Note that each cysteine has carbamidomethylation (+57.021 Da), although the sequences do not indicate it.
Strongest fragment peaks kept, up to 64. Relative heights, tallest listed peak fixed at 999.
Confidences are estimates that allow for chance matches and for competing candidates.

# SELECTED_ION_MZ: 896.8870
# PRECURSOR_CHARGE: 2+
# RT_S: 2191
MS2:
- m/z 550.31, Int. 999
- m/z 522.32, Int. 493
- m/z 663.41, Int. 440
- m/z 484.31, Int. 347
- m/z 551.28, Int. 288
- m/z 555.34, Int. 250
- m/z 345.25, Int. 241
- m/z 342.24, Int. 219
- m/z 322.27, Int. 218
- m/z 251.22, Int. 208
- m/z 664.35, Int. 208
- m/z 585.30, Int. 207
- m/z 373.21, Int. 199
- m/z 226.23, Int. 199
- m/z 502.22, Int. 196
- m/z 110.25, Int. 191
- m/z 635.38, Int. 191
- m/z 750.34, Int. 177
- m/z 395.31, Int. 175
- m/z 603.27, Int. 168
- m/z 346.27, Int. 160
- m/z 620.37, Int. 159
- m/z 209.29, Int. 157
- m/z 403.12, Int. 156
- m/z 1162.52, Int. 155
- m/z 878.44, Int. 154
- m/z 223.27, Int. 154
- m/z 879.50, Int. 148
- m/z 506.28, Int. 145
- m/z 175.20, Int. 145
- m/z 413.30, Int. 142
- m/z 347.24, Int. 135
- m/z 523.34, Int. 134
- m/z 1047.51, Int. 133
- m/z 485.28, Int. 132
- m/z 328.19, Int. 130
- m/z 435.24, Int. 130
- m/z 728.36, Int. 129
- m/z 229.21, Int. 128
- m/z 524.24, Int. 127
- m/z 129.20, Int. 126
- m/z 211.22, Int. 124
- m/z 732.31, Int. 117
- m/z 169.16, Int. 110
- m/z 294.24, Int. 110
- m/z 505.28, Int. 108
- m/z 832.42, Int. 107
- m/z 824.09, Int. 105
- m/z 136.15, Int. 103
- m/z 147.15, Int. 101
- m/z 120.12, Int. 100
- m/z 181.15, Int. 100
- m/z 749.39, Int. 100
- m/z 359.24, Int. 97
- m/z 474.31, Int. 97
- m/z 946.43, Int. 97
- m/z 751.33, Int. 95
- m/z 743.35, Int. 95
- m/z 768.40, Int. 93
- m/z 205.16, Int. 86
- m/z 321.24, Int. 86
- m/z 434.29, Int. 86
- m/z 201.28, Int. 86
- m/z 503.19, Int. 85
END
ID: QSM(ox)GFDTNM(ox)EGGFLAR
Est. probability: 90%
Modified residues: oxidation on M3 and oxidation on M9
Error: +2.1 ppm
Explained intensity: 30%
From protein: tRNA modification GTPase MnmE (mnmE, Q8XB41)
Position in protein: 374-389
Fragment ions:
| m/z | ion |
|---|---|
| 120.12 | Imm-F |
| 175.20 | y(1) |
| 229.21 | y(2)-NH3 |
| 342.24 | y(3)-NH3 |
| 345.25 | b(3)-H2O |
| 359.24 | y(3) |
| 403.12 | b(4)-NH3 |
| 506.28 | y(4) |
| 550.31 | b(5)-NH3 |
| 551.28 | b(5)-NH3 13C |
| 603.27 | y(6)-NH3 |
| 620.37 | y(6) |
| 732.31 | y(7)-NH3 |
| 749.39 | y(7) |
| 878.44 | y(8)-H2O |

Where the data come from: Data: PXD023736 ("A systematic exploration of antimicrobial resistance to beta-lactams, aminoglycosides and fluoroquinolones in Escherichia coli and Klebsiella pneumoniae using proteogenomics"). The sample analysed here came from Escherichia coli. Protein digestion was performed with trypsin. Acquisition details: instrument Orbitrap Fusion Lumos, fragmentation HCD. Fragment m/z values are accurate only to about 0.5.